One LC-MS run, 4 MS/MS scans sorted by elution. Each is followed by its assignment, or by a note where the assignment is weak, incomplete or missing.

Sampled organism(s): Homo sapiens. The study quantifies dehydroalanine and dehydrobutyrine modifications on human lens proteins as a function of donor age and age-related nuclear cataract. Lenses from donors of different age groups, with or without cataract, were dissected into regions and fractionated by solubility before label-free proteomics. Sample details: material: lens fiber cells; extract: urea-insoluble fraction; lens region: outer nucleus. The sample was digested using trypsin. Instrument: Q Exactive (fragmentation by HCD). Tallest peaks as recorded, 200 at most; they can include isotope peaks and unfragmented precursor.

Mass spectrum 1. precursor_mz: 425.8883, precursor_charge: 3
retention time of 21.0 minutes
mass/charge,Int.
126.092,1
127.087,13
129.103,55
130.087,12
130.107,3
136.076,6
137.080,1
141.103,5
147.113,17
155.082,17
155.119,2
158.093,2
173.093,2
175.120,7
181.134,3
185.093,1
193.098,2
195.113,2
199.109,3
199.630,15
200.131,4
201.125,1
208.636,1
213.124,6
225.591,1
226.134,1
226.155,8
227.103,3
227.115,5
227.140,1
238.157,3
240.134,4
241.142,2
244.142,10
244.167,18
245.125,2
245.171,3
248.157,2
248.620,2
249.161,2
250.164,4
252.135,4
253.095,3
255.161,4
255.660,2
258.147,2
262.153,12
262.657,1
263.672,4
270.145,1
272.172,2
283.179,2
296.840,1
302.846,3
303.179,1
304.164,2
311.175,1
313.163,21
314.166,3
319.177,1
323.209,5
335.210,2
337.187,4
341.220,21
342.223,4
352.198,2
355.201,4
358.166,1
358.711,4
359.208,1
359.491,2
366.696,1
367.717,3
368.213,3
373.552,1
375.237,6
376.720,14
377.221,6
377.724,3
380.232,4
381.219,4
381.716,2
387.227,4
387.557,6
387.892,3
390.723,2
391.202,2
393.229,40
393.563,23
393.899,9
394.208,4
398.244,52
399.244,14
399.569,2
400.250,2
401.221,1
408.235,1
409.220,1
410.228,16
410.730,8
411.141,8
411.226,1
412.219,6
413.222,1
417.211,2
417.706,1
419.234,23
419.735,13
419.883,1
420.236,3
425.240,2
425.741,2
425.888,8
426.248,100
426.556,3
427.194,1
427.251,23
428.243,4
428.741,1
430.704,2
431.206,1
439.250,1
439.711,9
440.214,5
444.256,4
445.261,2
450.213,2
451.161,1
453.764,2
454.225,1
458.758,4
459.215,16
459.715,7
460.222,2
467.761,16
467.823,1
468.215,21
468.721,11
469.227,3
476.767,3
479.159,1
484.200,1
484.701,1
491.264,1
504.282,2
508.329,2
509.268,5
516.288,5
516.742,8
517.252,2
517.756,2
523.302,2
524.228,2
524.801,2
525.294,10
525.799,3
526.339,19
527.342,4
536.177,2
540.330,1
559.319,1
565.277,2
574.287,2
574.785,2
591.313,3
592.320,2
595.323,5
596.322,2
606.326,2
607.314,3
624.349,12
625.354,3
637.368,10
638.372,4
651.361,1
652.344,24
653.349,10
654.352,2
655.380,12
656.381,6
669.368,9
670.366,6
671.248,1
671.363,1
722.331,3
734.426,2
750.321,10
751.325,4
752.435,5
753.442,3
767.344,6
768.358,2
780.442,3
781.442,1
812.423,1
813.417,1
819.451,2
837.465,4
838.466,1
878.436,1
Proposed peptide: SRS[Phospho]LPEKGPPK
Certainty: 99%
Modified residues: phosphorylation on S3
Chemical formula: C52H91N16O19P
Share of listed intensity explained: 60%
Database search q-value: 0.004
Assigned peaks: 147.113 -> y1, 244.167 -> y2, 341.220 -> y3, 398.244 -> y4, 526.339 -> y5, 263.672 -> y5^2, 655.380 -> y6, 752.435 -> y7, 376.720 -> y7^2, 244.142 -> b2, 411.141 -> b3, 524.228 -> b4, 750.321 -> b6, 439.711 -> b7^2, 565.277 -> b10^2, 129.103 -> y1-H2O, 130.087 -> y1-NH3, 226.155 -> y2-H2O, 227.140 -> y2-NH3, 323.209 -> y3-H2O, 380.232 -> y4-H2O, 381.219 -> y4-NH3, 255.161 -> y5-NH3^2, 637.368 -> y6-H2O, 734.426 -> y7-H2O, 367.717 -> y7-H2O^2, 226.134 -> b2-H2O, 227.115 -> b2-NH3, 313.163 -> b3-H3PO4, 523.302 -> b5-H3PO4, 262.153 -> b5-H3PO4^2, 652.344 -> b6-H3PO4, 780.442 -> b7-H3PO4, 390.723 -> b7-H3PO4^2, 430.704 -> b7-H2O^2, 837.465 -> b8-H3PO4, 419.234 -> b8-H3PO4^2, 459.215 -> b8-H2O^2, 467.761 -> b9-H3PO4^2, 516.288 -> b10-H3PO4^2, 722.331 -> a6, 393.229 -> parent-H3PO4^3, 419.883 -> parent-H2O^3, 425.888 -> parent^3, 127.087 -> int. GP-CO, 155.082 -> int. GP, 195.113 -> int. PP, 199.109 -> int. PE-CO, 227.103 -> int. PE, 240.134 -> int. EK-H2O, 252.135 -> int. GPP, 258.147 -> int. EK, 283.179 -> int. KGP, 337.187 -> int. PEK-H2O, 355.201 -> int. PEK, 412.219 -> int. PEKG, 606.326 -> int. PEKGPP, 130.107 -> y1-H2O+i, 245.171 -> y2+i, 255.660 -> y5-NH3^2+i, 262.657 -> b5-H3PO4^2+i, 314.166 -> b3-H3PO4+i, 342.223 -> y3+i, 377.221 -> y7^2+i, 377.724 -> y7^2+2i, 393.563 -> parent-H3PO4^3+i, 393.899 -> parent-H3PO4^3+2i, 399.244 -> y4+i, 400.250 -> y4+2i, 413.222 -> int. PEKG+i, 419.735 -> b8-H3PO4^2+i, 420.236 -> b8-H3PO4^2+2i, 431.206 -> b7-H2O^2+i, 440.214 -> b7^2+i, 459.715 -> b8-H2O^2+i, 527.342 -> y5+i, 638.372 -> y6-H2O+i, 653.349 -> b6-H3PO4+i, 654.352 -> b6-H3PO4+2i, 656.381 -> y6+i, 751.325 -> b6+i, 753.442 -> y7+i, 781.442 -> b7-H3PO4+i, 838.466 -> b8-H3PO4+i

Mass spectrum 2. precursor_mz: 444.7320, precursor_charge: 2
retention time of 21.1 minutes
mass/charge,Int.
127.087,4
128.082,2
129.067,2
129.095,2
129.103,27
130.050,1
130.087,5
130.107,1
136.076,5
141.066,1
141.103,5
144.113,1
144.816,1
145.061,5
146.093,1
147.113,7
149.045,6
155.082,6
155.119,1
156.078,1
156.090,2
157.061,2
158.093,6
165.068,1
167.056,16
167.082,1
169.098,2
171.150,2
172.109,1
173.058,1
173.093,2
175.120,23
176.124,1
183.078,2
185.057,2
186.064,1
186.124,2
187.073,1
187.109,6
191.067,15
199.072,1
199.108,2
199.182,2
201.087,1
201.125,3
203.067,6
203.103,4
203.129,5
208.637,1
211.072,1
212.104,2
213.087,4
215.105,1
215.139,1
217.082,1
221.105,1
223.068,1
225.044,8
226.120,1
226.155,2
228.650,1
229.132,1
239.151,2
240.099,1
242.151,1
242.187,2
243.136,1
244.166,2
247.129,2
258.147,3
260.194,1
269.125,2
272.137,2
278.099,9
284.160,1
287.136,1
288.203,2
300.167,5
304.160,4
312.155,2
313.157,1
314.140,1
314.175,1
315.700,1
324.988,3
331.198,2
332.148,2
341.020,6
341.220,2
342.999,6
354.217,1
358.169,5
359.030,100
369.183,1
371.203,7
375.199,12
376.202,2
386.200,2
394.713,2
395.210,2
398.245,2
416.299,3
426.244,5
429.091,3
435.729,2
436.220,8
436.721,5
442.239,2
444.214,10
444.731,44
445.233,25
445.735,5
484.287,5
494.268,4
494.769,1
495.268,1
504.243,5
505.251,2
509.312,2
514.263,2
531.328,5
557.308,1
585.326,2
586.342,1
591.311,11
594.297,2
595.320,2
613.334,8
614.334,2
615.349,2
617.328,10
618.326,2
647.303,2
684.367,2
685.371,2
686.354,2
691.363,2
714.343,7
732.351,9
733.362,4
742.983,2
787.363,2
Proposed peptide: RDLEAER
Certainty: 99%
Modified residues: none
Chemical formula: C35H61N13O14
Share of listed intensity explained: 28%
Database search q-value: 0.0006
Assigned peaks: 175.120 -> y1, 304.160 -> y2, 375.199 -> y3, 504.243 -> y4, 617.328 -> y5, 732.351 -> y6, 272.137 -> b2, 514.263 -> b4, 714.343 -> b6, 158.093 -> y1-NH3, 287.136 -> y2-NH3, 435.729 -> parent-H2O^2, 436.220 -> parent-NH3^2, 444.731 -> parent^2, 176.124 -> y1+i, 376.202 -> y3+i, 436.721 -> parent-NH3^2+i, 445.233 -> parent^2+i, 445.735 -> parent^2+2i, 505.251 -> y4+i, 618.326 -> y5+i

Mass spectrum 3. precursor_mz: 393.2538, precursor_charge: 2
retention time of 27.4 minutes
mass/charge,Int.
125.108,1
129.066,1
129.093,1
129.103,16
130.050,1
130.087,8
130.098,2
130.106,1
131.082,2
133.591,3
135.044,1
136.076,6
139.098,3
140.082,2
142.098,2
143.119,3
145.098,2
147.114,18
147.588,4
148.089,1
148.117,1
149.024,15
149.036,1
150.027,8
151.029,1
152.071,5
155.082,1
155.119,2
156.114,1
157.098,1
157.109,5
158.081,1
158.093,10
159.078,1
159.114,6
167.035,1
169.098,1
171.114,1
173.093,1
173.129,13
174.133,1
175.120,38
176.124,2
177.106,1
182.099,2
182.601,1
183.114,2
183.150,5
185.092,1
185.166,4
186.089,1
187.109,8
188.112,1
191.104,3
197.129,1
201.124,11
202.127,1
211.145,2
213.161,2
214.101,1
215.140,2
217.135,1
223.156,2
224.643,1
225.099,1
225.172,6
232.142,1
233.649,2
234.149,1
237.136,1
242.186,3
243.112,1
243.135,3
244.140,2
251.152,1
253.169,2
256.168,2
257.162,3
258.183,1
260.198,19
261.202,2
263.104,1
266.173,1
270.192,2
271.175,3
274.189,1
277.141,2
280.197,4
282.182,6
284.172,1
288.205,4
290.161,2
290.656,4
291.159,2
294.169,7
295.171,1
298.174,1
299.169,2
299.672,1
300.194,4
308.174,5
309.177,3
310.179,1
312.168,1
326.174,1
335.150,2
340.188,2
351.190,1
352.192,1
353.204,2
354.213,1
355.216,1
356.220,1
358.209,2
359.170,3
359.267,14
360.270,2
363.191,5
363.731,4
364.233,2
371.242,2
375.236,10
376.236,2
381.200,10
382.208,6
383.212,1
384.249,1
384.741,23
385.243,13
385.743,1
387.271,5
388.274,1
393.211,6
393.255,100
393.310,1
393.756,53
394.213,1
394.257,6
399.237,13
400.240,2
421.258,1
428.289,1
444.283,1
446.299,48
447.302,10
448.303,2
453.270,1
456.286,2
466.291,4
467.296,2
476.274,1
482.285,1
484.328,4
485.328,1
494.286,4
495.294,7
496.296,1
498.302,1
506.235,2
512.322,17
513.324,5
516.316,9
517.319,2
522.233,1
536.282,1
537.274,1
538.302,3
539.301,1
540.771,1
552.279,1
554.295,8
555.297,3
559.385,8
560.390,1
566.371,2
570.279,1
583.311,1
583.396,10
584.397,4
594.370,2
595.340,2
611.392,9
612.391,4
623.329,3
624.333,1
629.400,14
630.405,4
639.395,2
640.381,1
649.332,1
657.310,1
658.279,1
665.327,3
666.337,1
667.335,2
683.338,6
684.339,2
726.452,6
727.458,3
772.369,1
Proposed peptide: KAAQVIR
Certainty: 55%
Also possible: VGNKLVR - 35%
Assigned peaks, taking the likeliest candidate: 175.120 -> y1, 288.205 -> y2, 387.271 -> y3, 271.175 -> b3, 399.237 -> b4, 498.302 -> b5, 611.392 -> b6, 157.109 -> y1-H2O, 158.093 -> y1-NH3, 270.192 -> y2-H2O, 640.381 -> y6-NH3, 183.114 -> b2-NH3, 253.169 -> b3-H2O, 371.242 -> a4, 583.396 -> a6, 384.249 -> parent-H2O^2, 384.741 -> parent-NH3^2, 393.255 -> parent^2, 176.124 -> y1+i, 385.243 -> parent-NH3^2+i, 385.743 -> parent-NH3^2+2i, 388.274 -> y3+i, 393.756 -> parent^2+i, 394.257 -> parent^2+2i, 400.240 -> b4+i, 584.397 -> a6+i, 612.391 -> b6+i

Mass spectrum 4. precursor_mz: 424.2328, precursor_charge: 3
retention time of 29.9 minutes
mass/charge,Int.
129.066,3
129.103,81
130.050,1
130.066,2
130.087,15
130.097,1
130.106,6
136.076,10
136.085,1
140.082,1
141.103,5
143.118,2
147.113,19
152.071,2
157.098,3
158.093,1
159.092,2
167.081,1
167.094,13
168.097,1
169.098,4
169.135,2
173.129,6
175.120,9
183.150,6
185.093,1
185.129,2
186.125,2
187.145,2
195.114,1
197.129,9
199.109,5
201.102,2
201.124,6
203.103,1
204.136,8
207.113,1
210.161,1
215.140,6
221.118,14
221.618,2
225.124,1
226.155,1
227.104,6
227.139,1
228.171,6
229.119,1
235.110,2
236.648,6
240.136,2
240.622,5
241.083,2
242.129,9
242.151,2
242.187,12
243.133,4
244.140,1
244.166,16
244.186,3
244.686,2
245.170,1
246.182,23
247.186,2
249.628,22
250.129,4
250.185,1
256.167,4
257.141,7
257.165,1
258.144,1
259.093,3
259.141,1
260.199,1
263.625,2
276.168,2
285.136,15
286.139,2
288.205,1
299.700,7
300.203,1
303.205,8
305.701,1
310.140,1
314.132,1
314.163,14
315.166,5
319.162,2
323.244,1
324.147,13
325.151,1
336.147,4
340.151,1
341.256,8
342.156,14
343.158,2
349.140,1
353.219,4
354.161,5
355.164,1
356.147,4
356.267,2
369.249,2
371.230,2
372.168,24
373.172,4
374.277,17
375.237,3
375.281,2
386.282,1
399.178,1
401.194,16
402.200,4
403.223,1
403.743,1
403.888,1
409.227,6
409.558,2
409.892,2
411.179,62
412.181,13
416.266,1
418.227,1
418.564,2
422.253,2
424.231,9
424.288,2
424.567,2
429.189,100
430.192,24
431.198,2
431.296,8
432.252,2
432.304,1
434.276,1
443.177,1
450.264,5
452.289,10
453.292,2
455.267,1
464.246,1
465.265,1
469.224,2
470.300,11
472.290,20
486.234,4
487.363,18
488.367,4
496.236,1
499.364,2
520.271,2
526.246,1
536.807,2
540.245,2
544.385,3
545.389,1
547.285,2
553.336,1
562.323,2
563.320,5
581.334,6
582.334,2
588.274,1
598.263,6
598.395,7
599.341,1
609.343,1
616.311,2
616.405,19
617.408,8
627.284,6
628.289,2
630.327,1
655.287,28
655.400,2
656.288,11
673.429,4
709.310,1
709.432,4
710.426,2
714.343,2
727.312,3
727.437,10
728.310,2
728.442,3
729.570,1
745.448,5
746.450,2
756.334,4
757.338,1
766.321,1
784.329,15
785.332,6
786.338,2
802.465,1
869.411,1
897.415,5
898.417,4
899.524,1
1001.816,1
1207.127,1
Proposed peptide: [Carbamidomethyl]-HFSPEELKVK
Certainty: 70%
Assigned peaks: 147.113 -> y1, 246.182 -> y2, 374.277 -> y3, 487.363 -> y4, 244.186 -> y4^2, 616.405 -> y5, 745.448 -> y6, 465.265 -> y8^2, 342.156 -> b2, 429.189 -> b3, 526.246 -> b4, 263.625 -> b4^2, 655.287 -> b5, 784.329 -> b6, 897.415 -> b7, 129.103 -> y1-H2O, 130.087 -> y1-NH3, 228.171 -> y2-H2O, 356.267 -> y3-H2O, 598.395 -> y5-H2O, 299.700 -> y5-H2O^2, 727.437 -> y6-H2O, 324.147 -> b2-H2O, 411.179 -> b3-H2O, 766.321 -> b6-H2O, 167.094 -> a1, 314.163 -> a2, 401.194 -> a3, 756.334 -> a6, 418.227 -> parent-H2O^3, 424.231 -> parent^3, 157.098 -> int. SP-CO, 167.081 -> int. SP-H2O, 185.093 -> int. SP, 199.109 -> int. PE-CO, 207.113 -> int. FS-CO, 215.140 -> int. EL-CO, 225.124 -> int. EL-H2O, 227.104 -> int. PE, 235.110 -> int. FS, 241.083 -> int. EE-H2O, 242.187 -> int. LK, 243.133 -> int. EL, 259.093 -> int. EE, 341.256 -> int. LKV, 353.219 -> int. ELK-H2O, 356.147 -> int. PEE, 371.230 -> int. ELK, 443.177 -> int. SPEE, 470.300 -> int. ELKV, 168.097 -> a1+i, 244.686 -> y4^2+i, 247.186 -> y2+i, 300.203 -> y5-H2O^2+i, 315.166 -> a2+i, 325.151 -> b2-H2O+i, 343.158 -> b2+i, 375.281 -> y3+i, 402.200 -> a3+i, 412.181 -> b3-H2O+i, 418.564 -> parent-H2O^3+i, 424.567 -> parent^3+i, 430.192 -> b3+i, 431.198 -> b3+2i, 488.367 -> y4+i, 617.408 -> y5+i, 656.288 -> b5+i, 728.442 -> y6-H2O+i, 746.450 -> y6+i, 757.338 -> a6+i, 785.332 -> b6+i, 786.338 -> b6+2i, 898.417 -> b7+i